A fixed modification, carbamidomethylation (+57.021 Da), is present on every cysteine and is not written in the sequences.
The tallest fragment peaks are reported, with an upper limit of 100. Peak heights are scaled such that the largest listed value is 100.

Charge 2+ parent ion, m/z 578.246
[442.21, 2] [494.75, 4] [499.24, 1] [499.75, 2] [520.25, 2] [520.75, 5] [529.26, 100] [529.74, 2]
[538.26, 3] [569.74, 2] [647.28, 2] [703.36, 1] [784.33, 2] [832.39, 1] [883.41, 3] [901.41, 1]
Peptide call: S(+79.97)REYEHVR (confident, 99%)
Elemental formula: C45H71N16O18P
Backbone bonds with an ion: 3 of 7
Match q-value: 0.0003
Taxon: Homo sapiens
Fragment assignments: 529.26 is precursor-H3PO4++, 494.75 is y7++, 883.41 is b7-H3PO4, 784.33 is b6-H3PO4, 647.28 is b5-H3PO4, 569.74 is precursor-NH3++, 442.21 is b7-H3PO4++, 832.39 is y6, 703.36 is y5

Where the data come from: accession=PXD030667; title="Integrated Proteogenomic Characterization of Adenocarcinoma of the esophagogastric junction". The sample derives from Homo sapiens. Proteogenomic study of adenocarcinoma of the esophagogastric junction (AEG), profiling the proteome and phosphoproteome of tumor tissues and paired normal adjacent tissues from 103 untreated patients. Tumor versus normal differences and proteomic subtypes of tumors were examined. Digest: trypsin. Instrument: autoflex.